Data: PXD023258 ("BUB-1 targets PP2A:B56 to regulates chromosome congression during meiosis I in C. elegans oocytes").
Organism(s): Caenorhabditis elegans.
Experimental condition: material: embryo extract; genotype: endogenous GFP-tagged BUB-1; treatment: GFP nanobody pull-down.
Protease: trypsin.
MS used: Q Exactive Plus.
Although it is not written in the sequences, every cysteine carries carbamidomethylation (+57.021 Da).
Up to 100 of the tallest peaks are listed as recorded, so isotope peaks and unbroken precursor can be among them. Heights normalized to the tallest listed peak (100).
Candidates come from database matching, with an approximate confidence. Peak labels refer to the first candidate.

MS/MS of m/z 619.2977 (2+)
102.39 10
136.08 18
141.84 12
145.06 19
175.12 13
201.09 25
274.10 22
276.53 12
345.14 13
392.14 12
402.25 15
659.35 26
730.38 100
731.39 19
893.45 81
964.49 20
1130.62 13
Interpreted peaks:
Imm-Y 136.08
b2 145.06
y1 175.12
internal EA 201.09
b3 274.10
b4 345.14
y3 402.25
y5 659.35
y6 730.38
y6 iso1 731.39
y7 893.45
y8 964.49
Top hit: SGEAYAQELNR
ID confidence: firm
Calculated monoisotopic mass: 1236.5735 Da
Bonds covered: 7 of 10
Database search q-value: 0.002
Protein: Splicing factor 3B subunit 1 domain-containing protein (sftb-1, G5EEQ8)
Organism: Caenorhabditis elegans
Measured neutral mass: 1236.581 Da
Order not shown by the fragments: S1-G2, Q7-E8, L9-N10